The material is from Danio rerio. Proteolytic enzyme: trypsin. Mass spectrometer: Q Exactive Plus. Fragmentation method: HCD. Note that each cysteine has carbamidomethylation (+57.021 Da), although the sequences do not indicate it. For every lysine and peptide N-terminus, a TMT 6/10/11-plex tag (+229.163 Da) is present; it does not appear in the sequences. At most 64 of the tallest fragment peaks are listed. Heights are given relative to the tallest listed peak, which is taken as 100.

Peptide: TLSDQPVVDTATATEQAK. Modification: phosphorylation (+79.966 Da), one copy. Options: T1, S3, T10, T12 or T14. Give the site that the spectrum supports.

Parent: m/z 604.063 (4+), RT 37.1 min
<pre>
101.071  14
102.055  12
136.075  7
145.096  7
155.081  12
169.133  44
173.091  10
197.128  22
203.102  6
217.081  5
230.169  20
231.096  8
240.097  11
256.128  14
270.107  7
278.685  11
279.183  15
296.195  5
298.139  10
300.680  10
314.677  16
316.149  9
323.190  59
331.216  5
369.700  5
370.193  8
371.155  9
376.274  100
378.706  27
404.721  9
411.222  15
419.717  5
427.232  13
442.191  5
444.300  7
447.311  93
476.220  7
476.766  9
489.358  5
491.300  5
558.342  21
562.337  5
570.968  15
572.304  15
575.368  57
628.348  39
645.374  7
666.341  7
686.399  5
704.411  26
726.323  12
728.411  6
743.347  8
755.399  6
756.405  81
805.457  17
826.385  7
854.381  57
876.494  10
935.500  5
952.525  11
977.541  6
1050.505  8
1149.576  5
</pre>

Localization to S3 is in line with b1 at 331.216 and b2 at 444.300; localization to T1 is not. Placement on S3 fits b4 at 726.323, b5 at 854.381 and b7 at 1050.505; placement on T10 does not. The assignment to S3 agrees with b4 at 726.323, b5 at 854.381 and b7 at 1050.505, while the assignment to T12 does not. Localized to S3: TLS[+79.9663]DQPVVDTATATEQAK.

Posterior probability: 99%
Peak annotations:
376.274,y1
447.311,y2
756.405,b5-H3PO4
854.381,b5
575.368,y3
169.133,internal PV-CO
628.348,b4-H3PO4
704.411,y4
197.128,internal PV
558.342,y3-NH3
230.169,intact tag
805.457,y5
411.222,internal PVVD
101.071,imm. Q
155.081,internal TA-H2O
102.055,imm. E
726.323,b4
952.525,b7-H3PO4
298.139,internal VDT-H2O
173.091,internal TA
876.494,y6
316.149,internal VDT
231.096,internal TE
1050.505,b7
145.096,internal TA-CO
444.300,b2
826.385,a5
977.541,y7
203.102,internal TE-CO
686.399,y4-H2O
296.195,internal PVV
1149.576,b8
331.216,b1
217.081,internal DT